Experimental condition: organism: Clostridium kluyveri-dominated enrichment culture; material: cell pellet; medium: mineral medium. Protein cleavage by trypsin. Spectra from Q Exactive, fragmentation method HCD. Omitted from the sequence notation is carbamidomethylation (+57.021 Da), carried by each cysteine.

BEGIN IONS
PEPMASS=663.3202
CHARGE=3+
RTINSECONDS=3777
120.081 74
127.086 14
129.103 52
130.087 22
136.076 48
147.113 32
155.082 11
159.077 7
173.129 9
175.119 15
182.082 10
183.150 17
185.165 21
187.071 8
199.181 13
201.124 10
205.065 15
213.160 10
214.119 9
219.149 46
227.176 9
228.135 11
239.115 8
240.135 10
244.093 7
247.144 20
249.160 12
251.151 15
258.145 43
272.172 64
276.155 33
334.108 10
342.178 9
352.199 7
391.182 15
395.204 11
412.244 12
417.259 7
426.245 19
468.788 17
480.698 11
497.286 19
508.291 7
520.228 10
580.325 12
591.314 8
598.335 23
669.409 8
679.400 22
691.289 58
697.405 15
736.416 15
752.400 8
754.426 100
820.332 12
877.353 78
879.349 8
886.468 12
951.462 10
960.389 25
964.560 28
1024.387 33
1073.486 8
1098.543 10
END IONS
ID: FVIHTVGPIM(ox)GEGNEDEK
Est. probability: 99%
Modified residues: oxidation on M10 | Elemental formula: C86H134N22O30S | Monoisotopic mass: 1986.9357 Da | Precursor mass error: +1.5 ppm | Explained intensity: 72% | Cleavages seen: 14 of 17 | Order not fixed by the main ion series: F1-V2, I3-H4, G13-N14
Explained peaks:
immonium F: 120.08
int GP-CO: 127.09
y(1)-H2O: 129.10
y(1)-NH3: 130.09
y(1): 147.11
int GP: 155.08
int GE-CO: 159.08
int TV-CO: 173.13
int VI-CO: 185.17
int GE: 187.07
int TV: 201.12
int M(ox)G: 205.07
int VI: 213.16
a(2): 219.15
int HT: 239.12
int NE: 244.09
b(2): 247.14
int IH: 251.15
y(2)-H2O: 258.15
y(2): 276.16
int M(ox)GE: 334.11
int IHT: 352.20
y(3): 391.18
int HTVG: 395.20
b(8)^2+: 426.25
b(4): 497.29
y(4): 520.23
b(5)-H2O: 580.33
b(5): 598.34
a(6): 669.41
y(6): 691.29
b(6): 697.41
b(7)-H2O: 736.42
b(7): 754.43
y(7): 820.33
y(8): 877.35
y(9)-CH4SO: 960.39
b(9): 964.56
y(9): 1024.39